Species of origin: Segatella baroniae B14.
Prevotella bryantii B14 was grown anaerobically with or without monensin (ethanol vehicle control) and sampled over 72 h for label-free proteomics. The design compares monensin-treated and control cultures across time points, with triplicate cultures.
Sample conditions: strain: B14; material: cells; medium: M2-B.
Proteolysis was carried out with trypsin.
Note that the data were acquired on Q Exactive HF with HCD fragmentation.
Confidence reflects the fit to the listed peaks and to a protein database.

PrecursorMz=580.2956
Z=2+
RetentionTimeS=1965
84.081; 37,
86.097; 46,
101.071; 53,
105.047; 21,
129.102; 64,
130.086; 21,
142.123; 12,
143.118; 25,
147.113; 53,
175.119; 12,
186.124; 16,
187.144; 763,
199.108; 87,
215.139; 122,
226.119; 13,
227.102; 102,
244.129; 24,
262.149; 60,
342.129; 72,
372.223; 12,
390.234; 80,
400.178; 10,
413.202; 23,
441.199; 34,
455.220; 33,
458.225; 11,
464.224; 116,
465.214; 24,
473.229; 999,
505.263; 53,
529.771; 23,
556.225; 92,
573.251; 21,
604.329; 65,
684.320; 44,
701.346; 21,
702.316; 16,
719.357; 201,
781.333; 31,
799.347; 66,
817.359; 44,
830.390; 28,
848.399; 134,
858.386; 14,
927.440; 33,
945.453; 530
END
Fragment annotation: 84.081 K-NH3 immonium; 86.097 L/I immonium; 129.102 y1-H2O; 130.086 y1-NH3; 147.113 y1; 187.144 a2; 199.108 int(PE-CO); 215.139 b2; 227.102 int(PE); 244.129 y2-H2O; 342.129 int(PED); 372.223 y3-H2O; 390.234 y3; 441.199 int(PEDV); 458.225 int(DVDK); 464.224 y8-H2O^2+; 473.229 y8^2+; 505.263 y4; 529.771 y9^2+; 556.225 int(PEDVD); 604.329 y5; 684.320 int(PEDVDK); 701.346 y6-H2O; 719.357 y6; 830.390 y7-H2O; 848.399 y7; 927.440 y8-H2O; 945.453 y8
Call: TLPEDVDKDK, 0.99
Modified residues: none | Calculated mass: 1158.5768 Da | Precursor error: -0.2 ppm | Intensity explained: 89% | Cleavages seen: 8 of 9 | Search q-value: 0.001 | Precursor neutral mass: 1158.577 Da | Cleavage: one end was not made by the enzyme | Order taken from the database: K8-D9